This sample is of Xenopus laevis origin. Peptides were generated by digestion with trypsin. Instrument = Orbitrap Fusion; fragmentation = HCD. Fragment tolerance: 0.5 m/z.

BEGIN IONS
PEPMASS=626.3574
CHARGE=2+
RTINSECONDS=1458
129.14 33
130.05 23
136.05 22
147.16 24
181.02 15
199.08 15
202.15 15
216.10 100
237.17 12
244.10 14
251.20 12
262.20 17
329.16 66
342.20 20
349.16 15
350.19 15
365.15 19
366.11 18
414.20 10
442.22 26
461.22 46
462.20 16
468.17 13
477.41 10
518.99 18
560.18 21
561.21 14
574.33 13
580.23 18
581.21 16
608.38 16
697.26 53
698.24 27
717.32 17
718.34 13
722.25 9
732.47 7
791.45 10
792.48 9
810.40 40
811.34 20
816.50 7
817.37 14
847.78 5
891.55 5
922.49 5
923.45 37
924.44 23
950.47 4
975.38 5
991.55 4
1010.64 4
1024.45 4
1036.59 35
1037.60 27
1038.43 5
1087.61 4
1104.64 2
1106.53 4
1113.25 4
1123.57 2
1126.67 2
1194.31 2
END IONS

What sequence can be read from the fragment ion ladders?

Precursor record: m/z 626.3574 | charge 2+ | neutral mass 1250.700 Da.

From a start of water plus a proton (19.018), the y ions read from the C-terminal end:
y1 147.16: +128.14 = K/Q
y2 262.20: +115.04 = D
y4 461.22: +199.02 = tentatively A + K/Q, order unknown
y5 560.18: +98.96 = V
y6 697.26: +137.08 = H
y7 810.40: +113.14 = L/I
y8 923.45: +113.05 = L/I
y9 1036.59: +113.14 = L/I
How far from the last y ion to MH+? 215.12 = tentatively K/Q + S, or N + T, order unknown

b series from the N-terminal end, starting value H+ (1.007):
b2 216.10: +215.09 = tentatively K/Q + S, or N + T, order unknown
b3 329.16: +113.06 = L/I
b4 442.22: +113.06 = L/I
b(n) 791.45: +349.23 = tentatively W + Y, order unknown

These singly charged ions give only part of the sequence: [215.09]LLLHV[199.02]D(K/Q). L = Leu or Ile.

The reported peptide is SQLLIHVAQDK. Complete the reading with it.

The gap of 215.09 is SQ, calculated 215.091.
The gap of 199.02 is AQ, calculated 199.096.
Peptide mass: 1250.698 Da (calculated).

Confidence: 99%
Annotation: y1-H2O at 129.14; y1 at 147.16; b2-NH3 at 199.08; b2 at 216.10; y2-H2O at 244.10; y2 at 262.20; b3 at 329.16; y6^2 at 349.16; a4 at 414.20; b4 at 442.22; y4 at 461.22; y4 M+1 at 462.20; y9^2 at 518.99; y5 at 560.18; y6 at 697.26; y6 M+1 at 698.24; b7 at 791.45; y7 at 810.40; y7 M+1 at 811.34; y8 at 923.45; y8 M+1 at 924.44; y9 at 1036.59; y9 M+1 at 1037.60; b10-H2O at 1087.61